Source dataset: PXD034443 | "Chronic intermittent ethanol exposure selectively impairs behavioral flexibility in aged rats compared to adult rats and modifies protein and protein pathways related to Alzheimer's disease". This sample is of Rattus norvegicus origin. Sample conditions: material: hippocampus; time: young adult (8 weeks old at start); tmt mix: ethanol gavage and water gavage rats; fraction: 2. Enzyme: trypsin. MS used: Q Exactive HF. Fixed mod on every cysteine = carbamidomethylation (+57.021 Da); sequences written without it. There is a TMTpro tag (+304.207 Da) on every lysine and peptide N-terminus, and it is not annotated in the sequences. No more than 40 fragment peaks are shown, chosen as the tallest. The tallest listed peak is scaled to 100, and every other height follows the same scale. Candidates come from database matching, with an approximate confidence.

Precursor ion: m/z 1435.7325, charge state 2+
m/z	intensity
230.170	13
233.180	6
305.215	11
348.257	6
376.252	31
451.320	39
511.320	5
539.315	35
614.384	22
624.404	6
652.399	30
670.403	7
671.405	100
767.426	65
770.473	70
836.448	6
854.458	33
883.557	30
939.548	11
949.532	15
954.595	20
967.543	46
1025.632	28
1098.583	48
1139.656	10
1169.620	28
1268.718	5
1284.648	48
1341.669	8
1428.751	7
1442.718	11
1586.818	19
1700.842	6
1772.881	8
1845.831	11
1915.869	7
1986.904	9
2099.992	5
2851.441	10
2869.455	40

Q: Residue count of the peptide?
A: It has 21 residues.

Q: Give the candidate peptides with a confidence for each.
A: {"AYIDSLMADGTCQDAAIVGYK": 0.99}

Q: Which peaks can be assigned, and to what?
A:
y1 451.32
y2 614.38
y3 671.41
y4 770.47
y5 883.56
y6 954.60
y7 1025.63
y9 1268.72
y10 1428.75
y12 1586.82
y14 1772.88
b1 376.25
b2 539.32
b3 652.40
b4 767.43
b5 854.46
b6 967.54
b7 1098.58
b8 1169.62
b9 1284.65
b10 1341.67
b11 1442.72
b14 1845.83
b5-H2O 836.45
b6-H2O 949.53
a1 348.26
a2 511.32
a3 624.40
a6 939.55
whole tag 305.22

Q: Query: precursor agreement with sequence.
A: +0.6 ppm, based on a calculated m/z of 1435.7316.

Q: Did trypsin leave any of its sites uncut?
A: It has none.